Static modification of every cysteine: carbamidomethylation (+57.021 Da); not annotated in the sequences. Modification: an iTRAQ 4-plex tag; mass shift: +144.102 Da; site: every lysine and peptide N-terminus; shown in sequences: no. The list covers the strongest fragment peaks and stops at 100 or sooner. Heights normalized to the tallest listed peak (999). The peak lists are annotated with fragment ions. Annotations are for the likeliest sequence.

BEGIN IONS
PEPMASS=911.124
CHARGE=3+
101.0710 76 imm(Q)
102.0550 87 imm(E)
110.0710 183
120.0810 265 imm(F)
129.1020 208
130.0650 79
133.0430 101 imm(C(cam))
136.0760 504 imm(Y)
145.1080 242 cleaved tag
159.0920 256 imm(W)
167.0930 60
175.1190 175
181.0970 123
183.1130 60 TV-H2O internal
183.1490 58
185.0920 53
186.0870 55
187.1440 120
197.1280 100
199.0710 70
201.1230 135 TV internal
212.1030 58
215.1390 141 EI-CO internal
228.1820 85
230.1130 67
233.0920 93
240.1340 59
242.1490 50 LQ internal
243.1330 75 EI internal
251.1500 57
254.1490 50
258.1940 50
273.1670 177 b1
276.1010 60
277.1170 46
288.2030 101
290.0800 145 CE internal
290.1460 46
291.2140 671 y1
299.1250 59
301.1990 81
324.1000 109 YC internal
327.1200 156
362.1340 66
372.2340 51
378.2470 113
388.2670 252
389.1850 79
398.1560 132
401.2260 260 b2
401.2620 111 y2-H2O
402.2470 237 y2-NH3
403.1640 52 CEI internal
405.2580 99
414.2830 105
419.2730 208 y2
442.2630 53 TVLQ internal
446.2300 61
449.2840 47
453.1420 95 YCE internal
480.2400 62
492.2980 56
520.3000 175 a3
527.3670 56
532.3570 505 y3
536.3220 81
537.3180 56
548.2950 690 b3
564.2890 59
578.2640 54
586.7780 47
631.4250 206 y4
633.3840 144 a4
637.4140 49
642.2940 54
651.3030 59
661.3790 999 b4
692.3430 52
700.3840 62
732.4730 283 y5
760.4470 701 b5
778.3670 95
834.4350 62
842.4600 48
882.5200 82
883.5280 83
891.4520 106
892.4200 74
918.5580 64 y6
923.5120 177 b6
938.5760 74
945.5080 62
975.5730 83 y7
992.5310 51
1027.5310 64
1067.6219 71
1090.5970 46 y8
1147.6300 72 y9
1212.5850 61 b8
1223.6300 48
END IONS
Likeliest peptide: QQFLVYCEIDGSGN[Deamidated]GWTVLQK
How sure: high, 98%
Modified residues: deamidation on N14
Chemical formula: C117[13C]6H187N29[15N]2O37S
Explained intensity: 62%
From protein: Fibrinogen gamma chain (Fgg, Q8VCM7)
Species: Mus musculus
Observed mass: 2730.350 Da
Order not fixed by the main ion series: C7-E8, I9-S12

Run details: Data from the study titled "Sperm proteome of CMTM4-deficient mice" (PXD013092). organism=Mus musculus. Experimental condition: material: sperm; itraq mix: Cmtm4 knockout and wild type. Proteolysis: trypsin. For these measurements the instrument was Q Exactive.